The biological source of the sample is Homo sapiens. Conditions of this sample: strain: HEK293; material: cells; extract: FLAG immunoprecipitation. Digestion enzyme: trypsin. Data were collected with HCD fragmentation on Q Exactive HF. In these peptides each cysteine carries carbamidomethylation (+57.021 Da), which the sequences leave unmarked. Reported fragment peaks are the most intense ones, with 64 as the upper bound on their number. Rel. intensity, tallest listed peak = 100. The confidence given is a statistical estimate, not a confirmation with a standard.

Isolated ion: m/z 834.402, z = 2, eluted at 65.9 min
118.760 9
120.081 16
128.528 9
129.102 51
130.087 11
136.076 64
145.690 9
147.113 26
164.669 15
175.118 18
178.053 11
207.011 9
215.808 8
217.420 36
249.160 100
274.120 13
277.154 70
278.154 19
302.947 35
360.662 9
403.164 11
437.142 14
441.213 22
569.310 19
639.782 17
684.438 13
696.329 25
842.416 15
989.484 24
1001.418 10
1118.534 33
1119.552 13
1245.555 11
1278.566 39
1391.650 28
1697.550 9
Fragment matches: 147.113 -> y1 | 278.154 -> y2 | 441.213 -> y3 | 569.310 -> y4 | 842.416 -> y6 | 989.484 -> y7 | 1118.534 -> y8 | 1278.566 -> y9 | 639.782 -> y9^2 | 1391.650 -> y10 | 696.329 -> y10^2 | 277.154 -> b2 | 129.102 -> y1-H2O | 130.087 -> y1-NH3 | 249.160 -> a2 | 274.120 -> internal LC | 403.164 -> internal LCE | 120.081 -> imm F | 136.076 -> imm Y
Peptide call: LYLCEFCLKYMK
Assignment confidence: 99%
Runners-up: none found
Theoretical neutral mass: 1666.7921 Da
Cleavages seen: 9 of 11
Measured neutral mass: 1666.789 Da
Order not fixed by the main ion series: L1-Y2, C7-L8